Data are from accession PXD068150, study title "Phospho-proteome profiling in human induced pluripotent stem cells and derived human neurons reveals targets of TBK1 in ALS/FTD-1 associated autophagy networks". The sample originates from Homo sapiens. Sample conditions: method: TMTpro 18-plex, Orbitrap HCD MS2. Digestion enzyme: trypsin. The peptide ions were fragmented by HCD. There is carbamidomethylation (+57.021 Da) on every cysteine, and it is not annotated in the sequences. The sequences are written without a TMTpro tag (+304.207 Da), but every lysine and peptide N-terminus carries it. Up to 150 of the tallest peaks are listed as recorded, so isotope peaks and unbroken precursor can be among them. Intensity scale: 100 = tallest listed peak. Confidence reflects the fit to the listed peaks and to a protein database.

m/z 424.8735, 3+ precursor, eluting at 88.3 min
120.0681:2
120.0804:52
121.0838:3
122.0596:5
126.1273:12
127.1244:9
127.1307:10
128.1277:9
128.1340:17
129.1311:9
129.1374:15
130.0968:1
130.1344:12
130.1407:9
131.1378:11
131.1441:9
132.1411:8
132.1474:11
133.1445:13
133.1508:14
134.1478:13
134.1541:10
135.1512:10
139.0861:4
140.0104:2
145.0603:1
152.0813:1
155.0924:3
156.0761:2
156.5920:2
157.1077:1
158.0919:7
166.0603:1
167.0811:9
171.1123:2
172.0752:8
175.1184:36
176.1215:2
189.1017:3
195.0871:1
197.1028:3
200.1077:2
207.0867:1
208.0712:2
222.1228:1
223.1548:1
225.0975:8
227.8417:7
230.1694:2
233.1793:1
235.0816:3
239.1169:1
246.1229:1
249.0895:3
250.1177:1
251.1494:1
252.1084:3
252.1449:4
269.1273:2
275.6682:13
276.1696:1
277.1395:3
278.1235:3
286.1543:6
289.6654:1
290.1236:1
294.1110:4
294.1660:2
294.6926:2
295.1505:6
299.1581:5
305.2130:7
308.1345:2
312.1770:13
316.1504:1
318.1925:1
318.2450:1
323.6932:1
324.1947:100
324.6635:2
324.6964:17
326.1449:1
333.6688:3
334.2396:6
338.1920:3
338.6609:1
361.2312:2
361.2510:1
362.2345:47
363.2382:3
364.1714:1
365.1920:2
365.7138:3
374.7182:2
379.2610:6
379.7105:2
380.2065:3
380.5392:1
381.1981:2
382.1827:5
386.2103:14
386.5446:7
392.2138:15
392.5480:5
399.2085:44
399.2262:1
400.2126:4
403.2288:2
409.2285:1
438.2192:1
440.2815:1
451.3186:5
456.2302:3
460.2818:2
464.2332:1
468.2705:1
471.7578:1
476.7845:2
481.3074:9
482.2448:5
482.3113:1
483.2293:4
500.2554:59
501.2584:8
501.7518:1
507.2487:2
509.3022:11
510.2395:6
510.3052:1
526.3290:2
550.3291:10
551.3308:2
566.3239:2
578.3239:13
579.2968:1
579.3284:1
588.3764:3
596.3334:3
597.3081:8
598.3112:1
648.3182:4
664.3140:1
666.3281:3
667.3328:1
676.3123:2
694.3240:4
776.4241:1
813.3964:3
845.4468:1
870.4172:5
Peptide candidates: {"GFS(ph)GEVHR": "low", "GS(ph)FGEVHR": "very low"}
These differ by one swap of neighbours.
Measured neutral mass: 1271.599 Da
Annotated peaks (top candidate): y1 (175.12), y2 (312.18), y2++ (156.59), y5 (597.31), y5++ (299.16), b1 (362.23), b2 (509.30), y1-H2O (157.11), y1-NH3 (158.09), y2-H2O (294.17), y2-NH3 (295.15), y5-H2O (579.30), y6-H3PO4 (666.33), y6-H3PO4++ (333.67), y7-H3PO4 (813.40), b3-H3PO4 (578.32), a1 (334.24), a2 (481.31), precursor-H3PO4+++ (392.21), immonium F (120.08), intact tag (305.21), tag reporter (126.13), tag reporter (127.12), tag reporter (127.13), tag reporter (128.13), tag reporter (128.13), tag reporter (129.13), tag reporter (129.14), tag reporter (130.13), tag reporter (130.14), tag reporter (131.14), tag reporter (131.14), tag reporter (132.14), tag reporter (132.15), tag reporter (133.14), tag reporter (133.15), tag reporter (134.15), tag reporter (134.15), tag reporter (135.15), immonium F M+1 (121.08), y1 M+1 (176.12), b1 M+1 (363.24), precursor-H3PO4+++ M+1 (392.55), a2 M+1 (482.31), b2 M+1 (510.31), b3-H3PO4 M+1 (579.33), y5 M+1 (598.31), y6-H3PO4 M+1 (667.33)